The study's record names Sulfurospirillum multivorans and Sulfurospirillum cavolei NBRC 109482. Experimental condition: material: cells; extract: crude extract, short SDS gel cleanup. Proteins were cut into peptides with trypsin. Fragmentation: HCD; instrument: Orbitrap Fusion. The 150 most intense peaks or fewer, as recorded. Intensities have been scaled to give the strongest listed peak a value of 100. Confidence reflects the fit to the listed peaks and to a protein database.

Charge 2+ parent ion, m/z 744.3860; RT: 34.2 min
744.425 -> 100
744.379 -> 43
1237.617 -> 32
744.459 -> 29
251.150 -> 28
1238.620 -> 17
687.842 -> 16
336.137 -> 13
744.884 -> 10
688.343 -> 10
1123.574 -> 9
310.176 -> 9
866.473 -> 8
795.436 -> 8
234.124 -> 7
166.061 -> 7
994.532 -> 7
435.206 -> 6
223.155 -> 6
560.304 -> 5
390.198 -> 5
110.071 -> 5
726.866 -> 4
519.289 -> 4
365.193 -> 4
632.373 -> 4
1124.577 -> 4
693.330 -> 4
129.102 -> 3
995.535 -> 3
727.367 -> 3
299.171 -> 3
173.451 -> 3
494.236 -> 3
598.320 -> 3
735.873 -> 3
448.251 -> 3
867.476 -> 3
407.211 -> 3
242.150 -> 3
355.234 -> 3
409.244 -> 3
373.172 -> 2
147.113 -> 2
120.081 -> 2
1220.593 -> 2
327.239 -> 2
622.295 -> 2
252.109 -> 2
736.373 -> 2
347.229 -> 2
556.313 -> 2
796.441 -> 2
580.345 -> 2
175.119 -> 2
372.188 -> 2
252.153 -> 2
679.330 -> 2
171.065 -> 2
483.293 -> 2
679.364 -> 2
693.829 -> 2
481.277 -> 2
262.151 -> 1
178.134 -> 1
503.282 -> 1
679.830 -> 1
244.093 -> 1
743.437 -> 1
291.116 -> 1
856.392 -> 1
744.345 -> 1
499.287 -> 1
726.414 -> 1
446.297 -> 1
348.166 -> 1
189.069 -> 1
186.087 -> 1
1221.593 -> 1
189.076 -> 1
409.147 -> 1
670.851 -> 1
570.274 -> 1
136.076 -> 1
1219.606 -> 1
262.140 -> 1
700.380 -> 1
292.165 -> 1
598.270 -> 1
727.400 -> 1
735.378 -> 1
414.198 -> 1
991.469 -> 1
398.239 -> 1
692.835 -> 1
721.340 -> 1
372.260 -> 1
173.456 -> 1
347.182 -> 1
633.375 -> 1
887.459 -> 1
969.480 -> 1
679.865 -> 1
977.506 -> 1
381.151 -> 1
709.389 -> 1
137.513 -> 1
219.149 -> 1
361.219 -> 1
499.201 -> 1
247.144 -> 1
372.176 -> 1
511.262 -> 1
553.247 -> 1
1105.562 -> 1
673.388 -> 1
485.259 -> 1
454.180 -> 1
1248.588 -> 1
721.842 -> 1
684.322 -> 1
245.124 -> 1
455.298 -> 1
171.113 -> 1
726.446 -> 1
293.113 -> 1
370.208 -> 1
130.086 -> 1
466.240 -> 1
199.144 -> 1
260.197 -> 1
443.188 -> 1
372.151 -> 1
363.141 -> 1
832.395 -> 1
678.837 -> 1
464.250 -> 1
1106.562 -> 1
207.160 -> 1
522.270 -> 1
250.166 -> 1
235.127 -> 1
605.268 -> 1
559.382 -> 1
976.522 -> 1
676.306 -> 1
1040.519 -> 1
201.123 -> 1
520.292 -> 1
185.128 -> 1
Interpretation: LHNEQAYLASVSR
Match probability: 99%
Modified residues: none; Calculated mass: 1486.7528 Da; Precursor error: +3.1 ppm; Intensity explained: 49%; Residues the ladder does not order: none
Peak annotations: 744.379: precursor^2+, 1237.617: y11, 251.150: b2, 1238.620: y11 isotope, 687.842: y12^2+, 744.884: precursor^2+ isotope, 688.343: y12^2+ isotope, 1123.574: y10, 866.473: y8, 795.436: y7, 994.532: y9, 223.155: a2, 110.071: H immonium, 519.289: y5, 365.193: b3, 632.373: y6, 1124.577: y10 isotope, 693.330: b6, 995.535: y9 isotope, 494.236: b4, 735.873: precursor-17^2+, 448.251: y4, 867.476: y8 isotope, 1220.593: y11-17, 622.295: b5, 252.109: int(HN), 736.373: precursor-17^2+ isotope, 796.441: y7 isotope, 175.119: y1, 252.153: b2 isotope, 679.330: y12-17^2+, 262.151: y2, 679.830: y12-17^2+ isotope, 244.093: int(NE), 856.392: b7, 348.166: b3-17, 1221.593: y11-17 isotope, 136.076: Y immonium, 1219.606: y11-18, 735.378: precursor-18^2+, 347.182: b3-18, 633.375: y6 isotope, 969.480: b8, 977.506: y9-17, 381.151: int(HNE), 361.219: y3, 1105.562: y10-18, 245.124: y2-17, 466.240: a4, 443.188: int(NEQA), 372.151: int(NEQ), 363.141: int(HNE-18), 678.837: y12-18^2+, 1106.562: y10-18 isotope, 605.268: b5-17, 976.522: y9-18, 676.306: b6-17, 1040.519: b9, 520.292: y5 isotope, 185.128: int(LA)